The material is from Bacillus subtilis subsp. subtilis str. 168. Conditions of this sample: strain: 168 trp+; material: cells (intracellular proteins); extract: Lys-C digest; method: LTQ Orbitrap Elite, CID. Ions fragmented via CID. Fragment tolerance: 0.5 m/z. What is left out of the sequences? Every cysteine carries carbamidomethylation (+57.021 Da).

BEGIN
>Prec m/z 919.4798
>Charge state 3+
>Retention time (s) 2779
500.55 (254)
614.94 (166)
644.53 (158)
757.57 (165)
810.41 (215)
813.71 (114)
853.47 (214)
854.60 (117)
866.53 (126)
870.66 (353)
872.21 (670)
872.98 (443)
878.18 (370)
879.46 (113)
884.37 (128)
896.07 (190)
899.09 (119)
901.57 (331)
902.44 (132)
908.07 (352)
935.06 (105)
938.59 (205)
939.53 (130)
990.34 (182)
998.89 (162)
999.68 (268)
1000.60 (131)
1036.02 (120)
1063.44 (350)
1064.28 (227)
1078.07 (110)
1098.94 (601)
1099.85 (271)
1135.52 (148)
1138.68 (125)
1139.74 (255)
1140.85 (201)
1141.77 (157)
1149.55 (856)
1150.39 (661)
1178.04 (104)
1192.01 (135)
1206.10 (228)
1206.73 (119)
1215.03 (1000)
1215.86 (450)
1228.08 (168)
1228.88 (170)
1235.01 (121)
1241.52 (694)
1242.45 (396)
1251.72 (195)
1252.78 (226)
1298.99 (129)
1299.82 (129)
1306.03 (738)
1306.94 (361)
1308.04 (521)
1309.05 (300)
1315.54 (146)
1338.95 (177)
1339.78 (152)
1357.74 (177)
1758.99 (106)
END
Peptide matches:
* AAGEMTAEQLRQIENDEIIRIVEK [very strong, 99%]
Mods: none
Molecular formula: C116H198N34O41S
Calculated monoisotopic mass: 2755.4174 Da
Error: +0.0 ppm
Share of listed intensity explained: 47%
Bond coverage: 18 of 23
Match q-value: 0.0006
Observed mass: 2755.418 Da
Assignments: 500.55 = y8++, 614.94 = y10++, 644.53 = y5, 757.57 = y6, 810.41 = y20+++, 853.47 = y7-NH3 or y21+++, 870.66 = y7, 878.18 = y14++, 879.46 = b16++, 896.07 = y23+++, 998.89 = y16++, 999.68 = y8, 1063.44 = y17++, 1098.94 = y18++, 1135.52 = b20++, 1149.55 = y19++, 1192.01 = b21++, 1215.03 = y20++, 1228.88 = y10, 1241.52 = b22++, 1306.03 = b23++, 1308.04 = y22++, 1357.74 = y11